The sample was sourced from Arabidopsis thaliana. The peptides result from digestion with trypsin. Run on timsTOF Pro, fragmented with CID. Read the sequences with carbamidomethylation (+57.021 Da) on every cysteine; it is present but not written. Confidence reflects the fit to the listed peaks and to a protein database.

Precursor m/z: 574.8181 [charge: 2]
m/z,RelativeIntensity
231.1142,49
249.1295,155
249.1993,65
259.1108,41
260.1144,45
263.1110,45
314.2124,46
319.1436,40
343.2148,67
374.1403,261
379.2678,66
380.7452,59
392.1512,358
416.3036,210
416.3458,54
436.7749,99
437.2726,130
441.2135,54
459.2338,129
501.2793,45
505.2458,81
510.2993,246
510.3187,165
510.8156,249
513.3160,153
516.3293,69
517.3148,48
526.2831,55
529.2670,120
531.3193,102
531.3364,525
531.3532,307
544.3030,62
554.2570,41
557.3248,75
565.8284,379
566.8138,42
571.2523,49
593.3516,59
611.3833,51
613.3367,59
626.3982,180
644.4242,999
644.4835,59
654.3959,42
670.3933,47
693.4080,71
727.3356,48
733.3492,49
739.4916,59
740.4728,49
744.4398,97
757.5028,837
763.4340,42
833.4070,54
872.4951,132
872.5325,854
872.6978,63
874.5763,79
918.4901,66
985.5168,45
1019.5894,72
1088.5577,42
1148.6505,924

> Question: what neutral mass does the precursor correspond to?
From (m/z − 1.00728) × 2 we get 1147.622 Da.

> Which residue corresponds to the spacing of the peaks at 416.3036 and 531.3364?
That is a gap of 115.0328, so it matches aspartate (D) (residue mass 115.0269).

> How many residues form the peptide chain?
9 residues in total.

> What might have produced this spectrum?
EFDLIDRIK
Confidence: 99%

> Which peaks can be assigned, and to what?
- y3, 416.3036
- y4, 531.3364
- y5, 644.4242
- y6, 757.5028
- y7, 872.5325
- y7^2, 436.7749
- y8, 1019.5894
- y8^2, 510.2993
- b3, 392.1512
- b6, 733.3492
- y4-H2O, 513.3160
- y5-H2O, 626.3982
- y6-H2O, 739.4916
- y6-NH3, 740.4728
- b2-H2O, 259.1108
- b3-H2O, 374.1403
- b8-NH3, 985.5168
- a2, 249.1295
- precursor-H2O^2, 565.8284
- precursor, 1148.6505

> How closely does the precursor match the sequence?
Referenced to the computed m/z of 574.8191, the error is -1.8 ppm.

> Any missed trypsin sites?
Missed cleavage count: 1; located after R7.